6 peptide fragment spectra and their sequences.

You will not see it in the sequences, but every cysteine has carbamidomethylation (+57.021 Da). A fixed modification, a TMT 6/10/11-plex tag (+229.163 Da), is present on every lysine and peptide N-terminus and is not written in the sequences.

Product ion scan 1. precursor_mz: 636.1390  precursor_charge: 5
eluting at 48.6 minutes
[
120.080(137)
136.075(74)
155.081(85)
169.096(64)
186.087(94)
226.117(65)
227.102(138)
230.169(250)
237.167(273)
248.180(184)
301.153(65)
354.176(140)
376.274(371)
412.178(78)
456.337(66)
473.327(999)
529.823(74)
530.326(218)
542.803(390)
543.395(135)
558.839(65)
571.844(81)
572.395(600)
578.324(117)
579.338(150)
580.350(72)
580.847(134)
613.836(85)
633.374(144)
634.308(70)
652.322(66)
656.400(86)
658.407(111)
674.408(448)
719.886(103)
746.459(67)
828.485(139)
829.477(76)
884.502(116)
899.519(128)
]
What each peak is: [(473.327, "y2"), (674.408, "b4"), (376.274, "y1"), (237.167, "y2²⁺"), (230.169, "intact tag"), (354.176, "internal-PGAQ"), (828.485, "b6"), (227.102, "internal-EP"), (899.519, "b7"), (884.502, "y6"), (658.407, "y4"), (719.886, "y12²⁺"), (186.087, "internal-QG"), (656.400, "b4-H2O"), (155.081, "internal-PG"), (613.836, "y10-H2O²⁺"), (456.337, "b2"), (226.117, "internal-QP"), (169.096, "internal-PA")]
Interpretation: LLSMPGAQGAAAAGSEPPPATTSPEGQPK
Chance of being right: 0.90

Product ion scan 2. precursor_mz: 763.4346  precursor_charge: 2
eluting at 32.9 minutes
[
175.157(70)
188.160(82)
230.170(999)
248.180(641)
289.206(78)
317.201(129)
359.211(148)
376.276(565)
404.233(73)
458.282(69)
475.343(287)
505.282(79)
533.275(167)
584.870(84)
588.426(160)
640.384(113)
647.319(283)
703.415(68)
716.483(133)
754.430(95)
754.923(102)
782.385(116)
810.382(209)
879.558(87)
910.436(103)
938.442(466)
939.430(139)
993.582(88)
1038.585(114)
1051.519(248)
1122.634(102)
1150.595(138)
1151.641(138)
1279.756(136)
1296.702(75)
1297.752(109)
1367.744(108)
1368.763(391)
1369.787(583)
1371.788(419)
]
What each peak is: [(230.170, "intact tag"), (376.276, "y1"), (938.442, "b6"), (475.343, "y2"), (647.319, "b4"), (1051.519, "b7"), (810.382, "b5"), (533.275, "b3"), (588.426, "y3"), (1150.595, "b8"), (716.483, "y4"), (317.201, "b1"), (782.385, "a5"), (754.923, "prec-NH3²⁺"), (1122.634, "y7"), (754.430, "prec-H2O²⁺"), (993.582, "y6"), (505.282, "a3"), (289.206, "a1"), (404.233, "b2")]
Interpretation: SSENYQIVK
Chance of being right: 0.99

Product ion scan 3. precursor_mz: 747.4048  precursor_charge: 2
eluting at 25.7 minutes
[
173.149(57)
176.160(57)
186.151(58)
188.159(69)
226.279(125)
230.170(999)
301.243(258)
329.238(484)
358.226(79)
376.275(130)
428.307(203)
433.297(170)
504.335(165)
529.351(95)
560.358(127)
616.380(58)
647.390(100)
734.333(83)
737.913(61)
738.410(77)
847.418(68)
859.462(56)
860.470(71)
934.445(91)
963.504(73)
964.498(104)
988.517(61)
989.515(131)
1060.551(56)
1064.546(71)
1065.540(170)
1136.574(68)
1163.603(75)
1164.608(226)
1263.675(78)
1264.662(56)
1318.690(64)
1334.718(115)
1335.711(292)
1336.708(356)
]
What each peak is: [(230.170, "intact tag"), (376.275, "y1"), (560.358, "y3"), (647.390, "y4"), (934.445, "b6"), (734.333, "b4"), (358.226, "b1"), (847.418, "b5"), (1136.574, "y8")]
Interpretation: QSCELSPSK
Chance of being right: 0.90

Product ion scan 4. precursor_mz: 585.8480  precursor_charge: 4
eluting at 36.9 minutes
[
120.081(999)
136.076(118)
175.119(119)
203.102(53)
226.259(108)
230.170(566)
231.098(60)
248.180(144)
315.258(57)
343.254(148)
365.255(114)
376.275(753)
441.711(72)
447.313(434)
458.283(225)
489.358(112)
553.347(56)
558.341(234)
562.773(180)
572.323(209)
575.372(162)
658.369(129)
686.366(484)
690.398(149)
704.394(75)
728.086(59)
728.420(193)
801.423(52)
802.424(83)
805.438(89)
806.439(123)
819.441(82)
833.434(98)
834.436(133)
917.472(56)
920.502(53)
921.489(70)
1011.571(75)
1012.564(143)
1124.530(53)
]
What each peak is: [(376.275, "y1"), (230.170, "intact tag"), (558.341, "b6²⁺"), (806.439, "y9²⁺"), (136.076, "immonium Y"), (365.255, "b3²⁺"), (833.434, "y10-NH3²⁺"), (704.394, "b8²⁺")]
Interpretation: KAAWAEYEAEKK
Chance of being right: 0.90

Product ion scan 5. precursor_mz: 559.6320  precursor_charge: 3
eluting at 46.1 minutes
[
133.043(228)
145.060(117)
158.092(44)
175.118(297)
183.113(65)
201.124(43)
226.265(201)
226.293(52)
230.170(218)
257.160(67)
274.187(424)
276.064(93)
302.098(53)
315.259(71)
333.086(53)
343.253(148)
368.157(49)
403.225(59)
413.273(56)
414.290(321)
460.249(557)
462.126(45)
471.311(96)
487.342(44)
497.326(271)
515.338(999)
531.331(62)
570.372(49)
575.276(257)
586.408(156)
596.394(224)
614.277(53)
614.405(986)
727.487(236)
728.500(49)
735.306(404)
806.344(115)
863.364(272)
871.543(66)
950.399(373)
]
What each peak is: [(515.338, "b3"), (614.405, "b4"), (460.249, "y4"), (274.187, "y2"), (735.306, "y6"), (950.399, "y9"), (414.290, "b2"), (175.118, "y1"), (863.364, "y8"), (497.326, "b3-H2O"), (575.276, "y5"), (727.487, "b5"), (133.043, "immonium C(cam)"), (596.394, "b4-H2O"), (230.170, "intact tag"), (586.408, "a4"), (343.253, "b1"), (145.060, "internal-SG"), (806.344, "y7"), (276.064, "internal-CD"), (315.259, "a1"), (257.160, "y2-NH3"), (871.543, "b7"), (183.113, "internal-TV-H2O"), (403.225, "y3"), (333.086, "internal-CDG"), (302.098, "internal-DGE"), (368.157, "y6²⁺"), (462.126, "internal-CDGE"), (158.092, "y1-NH3"), (487.342, "a3"), (201.124, "internal-TV")]
Interpretation: LATVLSGACDGEVR
Chance of being right: 0.99

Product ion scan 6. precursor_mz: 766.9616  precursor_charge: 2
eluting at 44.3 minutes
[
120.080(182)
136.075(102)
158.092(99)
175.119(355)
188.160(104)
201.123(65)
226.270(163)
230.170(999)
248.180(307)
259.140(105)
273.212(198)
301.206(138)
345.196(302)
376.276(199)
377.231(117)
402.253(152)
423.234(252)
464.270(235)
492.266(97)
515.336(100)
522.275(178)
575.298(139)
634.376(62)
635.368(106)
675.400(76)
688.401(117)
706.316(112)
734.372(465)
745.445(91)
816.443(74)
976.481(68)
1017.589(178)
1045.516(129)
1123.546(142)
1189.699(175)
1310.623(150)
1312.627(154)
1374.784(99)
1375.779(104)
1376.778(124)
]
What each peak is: [(230.170, "intact tag"), (376.276, "y1"), (120.080, "immonium F"), (377.231, "b1"), (745.445, "y5"), (675.400, "b5")]
Interpretation: FVAGALGPTNK
Chance of being right: 0.90

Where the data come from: The sample originates from Homo sapiens. Conditions of this sample: strain: SaOS-2; material: osteosarcoma cells; tmt mix: MST4 overexpression and empty vector control, three replicates each. Proteins were cut into peptides with trypsin. Acquired on Orbitrap Fusion with HCD.